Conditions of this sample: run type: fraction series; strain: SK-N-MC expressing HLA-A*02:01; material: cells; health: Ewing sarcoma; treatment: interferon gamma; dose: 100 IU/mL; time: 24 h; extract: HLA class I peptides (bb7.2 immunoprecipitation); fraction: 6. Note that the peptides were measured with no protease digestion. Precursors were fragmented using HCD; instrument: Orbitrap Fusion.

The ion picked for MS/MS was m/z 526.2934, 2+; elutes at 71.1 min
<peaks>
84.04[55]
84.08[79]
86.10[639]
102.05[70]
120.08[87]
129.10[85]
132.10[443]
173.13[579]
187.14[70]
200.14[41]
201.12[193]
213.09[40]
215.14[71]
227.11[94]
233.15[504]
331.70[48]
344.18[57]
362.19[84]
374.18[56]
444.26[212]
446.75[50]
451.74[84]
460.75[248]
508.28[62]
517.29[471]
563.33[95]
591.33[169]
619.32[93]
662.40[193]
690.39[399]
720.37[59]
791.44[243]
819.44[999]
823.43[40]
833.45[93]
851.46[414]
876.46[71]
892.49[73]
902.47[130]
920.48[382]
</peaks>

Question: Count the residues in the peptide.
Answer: The peptide is 9 residues long.

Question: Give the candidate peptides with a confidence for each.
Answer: SLSRFVETL
Chance of being right: 99%

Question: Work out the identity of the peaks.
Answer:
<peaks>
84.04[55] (immonium E-H2O)
84.08[79] (none)
86.10[639] (immonium L/I)
102.05[70] (immonium E)
120.08[87] (immonium F)
129.10[85] (none)
132.10[443] (y1)
173.13[579] (a2)
187.14[70] (none)
200.14[41] (none)
201.12[193] (b2)
213.09[40] (none)
215.14[71] (y2-H2O)
227.11[94] (none)
233.15[504] (y2)
331.70[48] (none)
344.18[57] (y3-H2O)
362.19[84] (y3)
374.18[56] (none)
444.26[212] (b4)
446.75[50] (none)
451.74[84] (b8-H2O²⁺)
460.75[248] (b8²⁺)
508.28[62] (none)
517.29[471] (precursor-H2O²⁺)
563.33[95] (a5)
591.33[169] (b5)
619.32[93] (none)
662.40[193] (a6)
690.39[399] (b6)
720.37[59] (none)
791.44[243] (a7)
819.44[999] (b7)
823.43[40] (none)
833.45[93] (y7-H2O)
851.46[414] (y7)
876.46[71] (none)
892.49[73] (a8)
902.47[130] (b8-H2O)
920.48[382] (b8)
</peaks>

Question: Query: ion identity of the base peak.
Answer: m/z 819.44 corresponds to b7, i.e. the first 7 residues (SLSRFVE), charge 1+.